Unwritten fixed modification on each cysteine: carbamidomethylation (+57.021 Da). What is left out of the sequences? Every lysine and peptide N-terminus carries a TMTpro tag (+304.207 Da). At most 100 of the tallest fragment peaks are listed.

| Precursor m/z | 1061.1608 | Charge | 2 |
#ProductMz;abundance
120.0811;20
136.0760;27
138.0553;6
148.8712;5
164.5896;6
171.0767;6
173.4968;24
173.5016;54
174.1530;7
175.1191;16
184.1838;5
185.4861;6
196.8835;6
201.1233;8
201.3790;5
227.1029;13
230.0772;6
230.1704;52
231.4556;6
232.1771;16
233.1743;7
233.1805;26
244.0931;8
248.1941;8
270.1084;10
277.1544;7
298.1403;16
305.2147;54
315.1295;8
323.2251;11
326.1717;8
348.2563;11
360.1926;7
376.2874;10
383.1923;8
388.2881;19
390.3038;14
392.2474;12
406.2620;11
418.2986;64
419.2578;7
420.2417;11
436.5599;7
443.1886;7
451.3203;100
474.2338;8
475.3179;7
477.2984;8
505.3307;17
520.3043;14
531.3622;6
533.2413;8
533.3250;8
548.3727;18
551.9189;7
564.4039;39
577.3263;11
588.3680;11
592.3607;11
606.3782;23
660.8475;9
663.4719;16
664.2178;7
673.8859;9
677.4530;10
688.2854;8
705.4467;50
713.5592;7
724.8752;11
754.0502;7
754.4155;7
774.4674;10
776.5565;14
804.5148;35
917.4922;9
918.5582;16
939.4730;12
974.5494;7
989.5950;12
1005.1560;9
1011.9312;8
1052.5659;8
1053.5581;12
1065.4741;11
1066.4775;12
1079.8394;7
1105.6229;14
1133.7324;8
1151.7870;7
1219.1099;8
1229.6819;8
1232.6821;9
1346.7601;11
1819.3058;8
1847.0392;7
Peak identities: [(451.3203, "y1"), (564.4039, "y2"), (663.4719, "y3"), (776.5565, "y4"), (418.2986, "b1"), (505.3307, "b2"), (606.3782, "b3"), (705.4467, "b4"), (804.5148, "b5"), (918.5582, "b6"), (989.5950, "b7"), (1232.6821, "b9"), (588.3680, "b3-H2O"), (390.3038, "a1"), (677.4530, "a4"), (315.1295, "int. ADQ"), (305.2147, "tag ion")]
Assignment: LSTVVNADQILVIK
Chance of being right: 99%
Share of listed intensity explained: 37%; Bonds covered: 12 of 13; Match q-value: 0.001; Source protein: ATP-binding cassette sub-family B member 6 (Abcb6, O70595)

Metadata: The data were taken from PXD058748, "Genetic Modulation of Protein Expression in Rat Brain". Taxon: Rattus norvegicus. Protein digestion was performed with trypsin. Data were collected with HCD fragmentation on Orbitrap Fusion.